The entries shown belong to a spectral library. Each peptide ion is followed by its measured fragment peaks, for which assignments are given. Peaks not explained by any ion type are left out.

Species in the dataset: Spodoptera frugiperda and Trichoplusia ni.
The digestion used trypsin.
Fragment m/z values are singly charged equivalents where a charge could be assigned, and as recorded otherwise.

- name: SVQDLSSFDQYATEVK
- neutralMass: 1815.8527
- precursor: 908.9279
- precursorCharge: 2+
1. [147.112,0.14] (y1)
2. [159.113,0.51] (a2)
3. [187.107,0.23] (b2)
4. [246.180,0.17] (y2)
5. [315.168,0.14] (b3)
6. [357.176,0.14] (internal QDL)
7. [430.194,0.42] (b4)
8. [476.270,0.31] (y4)
9. [547.305,0.24] (y5)
10. [710.373,0.15] (y6)
11. [953.459,0.21] (y8)
12. [1100.522,0.21] (y9)
13. [1187.557,0.64] (y10)
14. [1274.593,1.00] (y11)
15. [1387.662,0.19] (y12)
16. [1502.702,0.20] (y13)
//
Probability correct: 0.90